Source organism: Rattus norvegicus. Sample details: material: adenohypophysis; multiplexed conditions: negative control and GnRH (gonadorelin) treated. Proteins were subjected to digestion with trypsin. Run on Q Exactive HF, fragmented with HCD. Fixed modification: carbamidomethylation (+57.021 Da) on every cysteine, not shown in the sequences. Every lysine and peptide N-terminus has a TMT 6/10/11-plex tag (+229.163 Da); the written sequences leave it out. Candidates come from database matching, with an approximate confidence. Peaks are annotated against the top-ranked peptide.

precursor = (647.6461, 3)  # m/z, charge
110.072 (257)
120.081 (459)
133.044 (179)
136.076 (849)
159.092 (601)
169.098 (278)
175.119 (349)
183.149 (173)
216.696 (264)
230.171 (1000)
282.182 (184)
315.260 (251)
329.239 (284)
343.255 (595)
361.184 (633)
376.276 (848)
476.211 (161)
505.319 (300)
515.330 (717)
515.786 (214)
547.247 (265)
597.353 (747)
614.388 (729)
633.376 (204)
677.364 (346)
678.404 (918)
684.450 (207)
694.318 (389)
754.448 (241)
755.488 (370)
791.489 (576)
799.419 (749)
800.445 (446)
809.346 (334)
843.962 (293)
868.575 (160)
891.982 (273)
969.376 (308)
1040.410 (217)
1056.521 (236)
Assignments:
mz,ion
175.119,y1 +R
361.184,y3 +GE
476.211,y4 +D
547.247,y5 +A
694.318,y6 +F
809.346,y7 +D
969.376,y8 +C
1040.410,y9 +A
329.239,b1 +V
614.388,b3 +WV
120.081,imm. F
133.044,imm. C(cam)
159.092,imm. W
230.171,cleaved tag
Candidate: VWVWTACDFADGER (firm)
Modified residues: only the fixed ones
Chemical formula: C85[13C]4H126N21[15N]O25S
Calculated mass: 1939.9090 Da
Error: +3.9 ppm
Matched intensity: 36%
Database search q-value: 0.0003
Protein: E3 SUMO-protein ligase RanBP2 (Ranbp2, A0A8I5YC36)
Taxon: Rattus norvegicus